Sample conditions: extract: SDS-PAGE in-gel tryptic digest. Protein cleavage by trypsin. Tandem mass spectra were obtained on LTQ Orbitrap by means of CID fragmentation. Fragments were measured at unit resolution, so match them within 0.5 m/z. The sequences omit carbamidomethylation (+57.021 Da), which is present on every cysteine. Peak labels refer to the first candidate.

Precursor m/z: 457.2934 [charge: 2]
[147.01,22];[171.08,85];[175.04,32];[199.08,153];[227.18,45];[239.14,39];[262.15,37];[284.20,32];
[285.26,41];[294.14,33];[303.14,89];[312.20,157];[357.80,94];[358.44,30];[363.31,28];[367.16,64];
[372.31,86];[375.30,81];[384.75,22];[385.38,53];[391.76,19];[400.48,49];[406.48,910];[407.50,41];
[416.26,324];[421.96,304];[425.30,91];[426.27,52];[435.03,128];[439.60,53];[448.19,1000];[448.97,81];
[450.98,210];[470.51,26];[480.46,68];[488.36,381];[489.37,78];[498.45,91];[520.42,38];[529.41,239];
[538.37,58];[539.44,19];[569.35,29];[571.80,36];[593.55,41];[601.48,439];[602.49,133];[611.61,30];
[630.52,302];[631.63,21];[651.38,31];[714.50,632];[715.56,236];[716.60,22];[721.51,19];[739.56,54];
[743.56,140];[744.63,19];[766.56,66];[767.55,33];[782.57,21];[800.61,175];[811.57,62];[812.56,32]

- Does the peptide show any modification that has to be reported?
  Nope.

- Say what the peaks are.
  175.04 is y1 +R, 303.14 is y2 +Q, 416.26 is y3 +I, 529.41 is y4 +L, 630.52 is y5 +T, 743.56 is y6 +L, 372.31 is y6^2, 800.61 is y7 +G, 171.08 is b2 +IG, 284.20 is b3 +L, 385.38 is b4 +T, 498.45 is b5 +L, 611.61 is b6 +I, 739.56 is b7 +Q, 285.26 is y2-18, 782.57 is y7-18, 480.46 is b5-18, 593.55 is b6-18, 721.51 is b7-18, 448.19 is prec-18^2, 631.63 is y5 M+1, 744.63 is y6 M+1

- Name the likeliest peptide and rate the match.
  IGLTLIQR [0.99]